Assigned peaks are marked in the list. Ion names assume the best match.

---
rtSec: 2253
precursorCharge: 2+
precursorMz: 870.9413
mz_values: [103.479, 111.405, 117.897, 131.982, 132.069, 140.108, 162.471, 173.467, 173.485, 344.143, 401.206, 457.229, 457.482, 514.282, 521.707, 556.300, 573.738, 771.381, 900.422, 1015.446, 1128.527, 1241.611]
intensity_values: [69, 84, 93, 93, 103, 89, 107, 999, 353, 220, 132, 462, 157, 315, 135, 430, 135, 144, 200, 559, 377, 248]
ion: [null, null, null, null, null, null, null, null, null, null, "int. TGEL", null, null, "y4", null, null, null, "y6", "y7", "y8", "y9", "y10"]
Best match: VTGELLLDEEQNPQR (good)
PTMs: none; Formula: C73H121N21O28; Calculated mass: 1739.8690 Da; Matched intensity: 36%; Bonds covered: 6 of 14; Source protein: Nuclear transport factor 2 (nxt2, B6K2F6); Location: 83-97; Protein's organism: Schizosaccharomyces japonicus; Neutral mass: 1739.868 Da; Residues the ladder does not order: V1-L5, E10-Q11, N12-R15

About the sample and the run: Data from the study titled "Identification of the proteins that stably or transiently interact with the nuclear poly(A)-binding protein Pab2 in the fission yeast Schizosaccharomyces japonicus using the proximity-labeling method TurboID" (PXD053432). The origin of the sample is Schizosaccharomyces japonicus. The sample: material: vegetative cells; genotype: Pab2-TurboID fusion; treatment: bait: Pab2-TurboID proximity labeling; extract: streptavidin enrichment of biotinylated proteins. The protein sample was treated with trypsin for digestion. Instrument used: Orbitrap Fusion. Fragmentation used: HCD.